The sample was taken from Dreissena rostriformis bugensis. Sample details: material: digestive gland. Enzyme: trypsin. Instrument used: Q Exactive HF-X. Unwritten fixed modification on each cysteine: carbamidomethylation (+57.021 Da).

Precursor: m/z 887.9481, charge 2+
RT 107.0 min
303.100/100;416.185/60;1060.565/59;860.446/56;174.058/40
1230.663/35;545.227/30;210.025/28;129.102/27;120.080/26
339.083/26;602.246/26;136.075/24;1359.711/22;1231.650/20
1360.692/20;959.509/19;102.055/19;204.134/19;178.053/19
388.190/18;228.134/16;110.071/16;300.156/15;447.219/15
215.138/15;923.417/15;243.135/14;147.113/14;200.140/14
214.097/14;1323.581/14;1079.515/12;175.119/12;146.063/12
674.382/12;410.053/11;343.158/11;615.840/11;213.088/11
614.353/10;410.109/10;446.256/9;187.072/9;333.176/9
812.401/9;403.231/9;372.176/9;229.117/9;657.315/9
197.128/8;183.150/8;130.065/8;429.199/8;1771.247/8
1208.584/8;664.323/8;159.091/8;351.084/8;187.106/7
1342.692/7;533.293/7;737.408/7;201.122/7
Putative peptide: [Acetyl]-MEIEGITVGEKVNEGK (99%)
PTMs: acetylation on the N-terminus
Chemical formula: C75H127N19O28S
Intensity explained: 62%
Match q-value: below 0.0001
Source protein: PurE domain-containing protein (DPMN_107714, A0A9D4QK77)
Residues the ladder does not order: G9-E10, K11-V12
Fragment matches:
303.100/100 "b2";416.185/60 "b3";1060.565/59 "y10";860.446/56 "y8";174.058/40 "b1"
1230.663/35 "y12";545.227/30 "b4";210.025/28 "n/a";129.102/27 "y1-H2O";120.080/26 "n/a"
339.083/26 "n/a";602.246/26 "b5";136.075/24 "n/a";1359.711/22 "y13";1231.650/20 "n/a"
1360.692/20 "n/a";959.509/19 "y9";102.055/19 "immonium E";204.134/19 "y2";178.053/19 "n/a"
388.190/18 "a3";228.134/16 "n/a";110.071/16 "n/a";300.156/15 "IEG internal";447.219/15 "y4"
215.138/15 "IT internal";923.417/15 "n/a";243.135/14 "EI internal";147.113/14 "y1";200.140/14 "n/a"
214.097/14 "n/a";1323.581/14 "n/a";1079.515/12 "n/a";175.119/12 "n/a";146.063/12 "a1"
674.382/12 "y6";410.053/11 "n/a";343.158/11 "VNE internal";615.840/11 "y12^2+";213.088/11 "n/a"
614.353/10 "n/a";410.109/10 "n/a";446.256/9 "n/a";187.072/9 "EG internal";333.176/9 "y3"
812.401/9 "n/a";403.231/9 "n/a";372.176/9 "EIE internal";229.117/9 "n/a";657.315/9 "n/a"
197.128/8 "IT-H2O internal";183.150/8 "n/a";130.065/8 "n/a";429.199/8 "EIEG internal";1771.247/8 "n/a"
1208.584/8 "n/a";664.323/8 "n/a";159.091/8 "n/a";351.084/8 "n/a";187.106/7 "y2-NH3"
1342.692/7 "y13-NH3";533.293/7 "n/a";737.408/7 "n/a";201.122/7 "TV internal"